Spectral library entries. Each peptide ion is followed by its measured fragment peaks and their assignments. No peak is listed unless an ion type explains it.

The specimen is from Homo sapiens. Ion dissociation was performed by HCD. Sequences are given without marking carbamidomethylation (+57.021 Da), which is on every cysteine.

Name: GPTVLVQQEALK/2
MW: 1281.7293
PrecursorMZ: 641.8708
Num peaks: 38
127.0866 31 a2
129.1024 15 y1-H2O
130.0863 10 y1-NH3
147.1124 20 y1
155.0814 30 b2
173.1279 5 int TV-CO
181.0968 20 int PT-H2O
183.1127 12 int TV-H2O
185.1650 6 int VL-CO
199.1077 4 int PT
201.1229 5 int TV
213.1593 5 int VL
228.1346 10 a3
238.1184 79 b3-H2O
240.0977 10 int QE-H2O
256.1288 51 b3
258.1077 5 int QE
260.1964 9 y2
327.2027 23 a4
329.1457 5 int QEA
331.2331 26 y3
337.1867 48 b4-H2O
355.1965 5 b4
440.2871 11 a5
450.2713 23 b5-H2O
460.2767 19 y4
468.2791 5 b5
549.3371 4 b6-H2O
555.8279 4 y10-H2O++
571.3085 11 y5-NH3
588.3387 19 y5
698.3781 20 y6-H2O
699.3664 32 y6-NH3
716.3950 40 y6
815.4609 100 y7
928.5464 100 y8
1027.6119 31 y9
1128.6566 16 y10
Chance of being right: 0.99

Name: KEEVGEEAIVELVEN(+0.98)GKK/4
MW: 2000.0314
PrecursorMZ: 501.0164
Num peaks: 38
147.1134 37 y1
157.1337 80 int AI-CO
185.1289 37 int AI
185.1650 56 int IV-CO
187.0720 41 int GE
201.0871 27 int EA
201.1236 78 int EV-CO
213.1605 36 int IV
215.1398 36 int EL-CO
229.1184 100 int EV
240.1339 23 b2-H2O
241.0822 18 int EE-H2O
243.1334 22 int EL
258.1447 26 b2
259.0909 11 int EE
332.2291 80 y3
342.2035 48 int IVE
369.1764 19 b3-H2O
387.1898 39 b3
429.2481 11 y4-H2O
430.1908 10 int EN(+0.98)GK
447.2573 99 y4
450.2466 20 y8-H2O++
486.2554 30 b4
543.2802 37 b5
558.2883 49 y5-H2O
576.2992 80 y5
672.3214 49 b6
675.3688 76 y6
770.4477 11 y7-H2O
783.3450 10 b7-H2O
788.4529 83 y7
801.3610 52 b7
872.3954 40 b8
899.4850 33 y8-H2O
917.4996 76 y8
985.4814 10 b9
1016.5652 37 y9
Chance of being right: 0.99

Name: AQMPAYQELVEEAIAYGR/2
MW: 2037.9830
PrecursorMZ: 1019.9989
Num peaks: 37
136.0757 9 immonium Y
141.1022 10 int PA-CO
169.0971 25 int PA
175.1188 8 y1
183.0764 26 b2-NH3
200.1029 100 b2
232.1402 17 y2
258.1081 6 int QE
292.1295 7 int YQ
300.1373 18 int MPA
314.1174 4 b3-NH3
331.1440 10 b3
332.1606 22 int PAY
371.1936 5 int QEL
395.2034 18 y3
411.1706 7 b4-NH3
421.1707 9 int YQE
460.2185 20 int PAYQ
463.2024 4 int MPAY
466.2405 31 y4
534.2570 4 int YQEL
579.3233 13 y5
589.2604 20 int PAYQE
650.3611 20 y6
702.3443 14 int PAYQEL
761.3948 3 y7-H2O
779.4039 23 y7
854.9363 8 y15++
908.4468 48 y8
1007.5157 46 y9
1120.5997 43 y10
1249.6395 51 y11
1360.6786 17 y12-NH3
1377.7010 51 y12
1540.7627 38 y13
1611.7975 22 y14
1708.8534 78 y15
Chance of being right: 0.99